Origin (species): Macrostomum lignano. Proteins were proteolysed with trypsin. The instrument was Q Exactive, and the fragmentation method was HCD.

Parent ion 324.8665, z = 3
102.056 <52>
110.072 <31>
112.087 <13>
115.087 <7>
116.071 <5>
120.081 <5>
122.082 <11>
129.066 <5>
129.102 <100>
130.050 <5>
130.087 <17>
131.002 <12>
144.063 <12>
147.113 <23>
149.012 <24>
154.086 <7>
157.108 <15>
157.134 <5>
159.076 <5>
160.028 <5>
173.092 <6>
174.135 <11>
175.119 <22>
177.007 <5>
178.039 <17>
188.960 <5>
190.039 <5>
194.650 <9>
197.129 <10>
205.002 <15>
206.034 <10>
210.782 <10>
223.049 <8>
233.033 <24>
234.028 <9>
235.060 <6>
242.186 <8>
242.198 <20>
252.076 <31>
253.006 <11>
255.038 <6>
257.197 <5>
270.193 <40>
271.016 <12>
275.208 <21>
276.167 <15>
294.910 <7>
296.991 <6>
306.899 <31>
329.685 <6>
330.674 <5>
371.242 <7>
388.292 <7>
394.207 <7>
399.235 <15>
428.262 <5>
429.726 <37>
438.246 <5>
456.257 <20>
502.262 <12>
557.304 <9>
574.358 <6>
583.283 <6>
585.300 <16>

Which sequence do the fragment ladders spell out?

For the precursor at m/z 324.8665 in charge state 3+, the neutral mass is 971.578 Da.

y ladder (C-terminus first), start = water + proton (19.018):
y1 147.113: +128.095 = K
y2 275.208: +128.095 = K
y3 388.292: +113.084 = L/I
y ion 574.358: +186.066 = tentatively W, or A + D, or E + G, order unknown
Subtracting the last y ion from MH+: 398.23 = an open gap

b series, read from the N-terminus, beginning at a proton (1.007):
b2 270.193: +269.186 = tentatively L/I + R, order unknown
b3 399.235: +129.042 = E
b4 456.257: +57.022 = G
b5 585.300: +129.043 = E
Interval from the last b ion to the full peptide (MH+ less H2O): 369.27 = an open gap

Result: (269.186 Da)EGELKK, incomplete where a mass is shown. L = Leu or Ile.

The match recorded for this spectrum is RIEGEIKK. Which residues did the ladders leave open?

- RI: calculated 269.185, observed 269.186
Total: 971.576 Da calculated, 971.578 Da from the precursor.

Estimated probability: 99%
Marked peaks: 129.102 -> y1-H2O, 102.056 -> imm. E, 270.193 -> b2, 147.113 -> y1, 275.208 -> y2, 242.198 -> a2, 456.257 -> b4, 130.087 -> y1-NH3, 585.300 -> b5, 399.235 -> b3, 112.087 -> imm. R-NH3, 194.650 -> y3++, 557.304 -> a5, 371.242 -> a3, 388.292 -> y3, 574.358 -> y5, 438.246 -> b4-H2O, 257.197 -> y2-H2O, 428.262 -> a4